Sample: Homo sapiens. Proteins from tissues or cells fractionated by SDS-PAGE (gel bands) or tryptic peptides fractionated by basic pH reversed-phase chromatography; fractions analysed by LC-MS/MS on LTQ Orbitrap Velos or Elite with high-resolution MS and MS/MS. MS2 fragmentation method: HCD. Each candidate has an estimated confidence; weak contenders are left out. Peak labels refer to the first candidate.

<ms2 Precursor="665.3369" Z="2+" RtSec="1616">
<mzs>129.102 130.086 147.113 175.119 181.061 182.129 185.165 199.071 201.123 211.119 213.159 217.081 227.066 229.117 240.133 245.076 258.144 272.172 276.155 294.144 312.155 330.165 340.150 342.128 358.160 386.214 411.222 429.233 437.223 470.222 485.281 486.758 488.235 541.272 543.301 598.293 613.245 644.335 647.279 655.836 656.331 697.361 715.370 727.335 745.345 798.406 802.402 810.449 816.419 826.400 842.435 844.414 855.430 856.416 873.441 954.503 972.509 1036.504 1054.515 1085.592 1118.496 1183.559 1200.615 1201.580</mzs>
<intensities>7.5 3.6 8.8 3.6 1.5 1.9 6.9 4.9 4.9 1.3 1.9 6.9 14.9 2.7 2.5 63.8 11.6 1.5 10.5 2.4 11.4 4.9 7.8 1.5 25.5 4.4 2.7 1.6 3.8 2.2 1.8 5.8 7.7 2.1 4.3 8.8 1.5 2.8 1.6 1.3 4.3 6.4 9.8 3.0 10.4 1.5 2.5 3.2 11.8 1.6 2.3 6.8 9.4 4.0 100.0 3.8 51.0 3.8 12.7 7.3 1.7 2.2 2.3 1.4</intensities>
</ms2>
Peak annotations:
y1 147.113
y2 276.155
y4 488.235
y5 644.335
y6 715.370
y7 816.419
y8 873.441
y8++ 437.223
y9 972.509
y9++ 486.758
y10 1085.592
y10++ 543.301
y11 1200.615
b2 245.076
b3 358.160
b8 842.435
b10 1054.515
b11 1183.559
y1-H2O 129.102
y1-NH3 130.086
y2-H2O 258.144
y4-H2O 470.222
y6-H2O 697.361
y7-H2O 798.406
y8-H2O 855.430
y8-NH3 856.416
y9-H2O 954.503
b2-H2O 227.066
b3-H2O 340.150
b10-H2O 1036.504
a2 217.081
a3 330.165
precursor-H2O++ 656.331
internal IV-CO 185.165
internal DI-CO 201.123
internal IV 213.159
internal DI 229.117
internal PDE 342.128
internal GTAR 386.214
Match: EDIVGTARPDEK
Confidence in the match: 0.99
Modified residues: none | Elemental formula: C55H92N16O22 | Mass error: +1.5 ppm | Explained intensity: 84% | Bonds covered: 10 of 11 | Organism: Homo sapiens | Precursor neutral mass: 1328.659 Da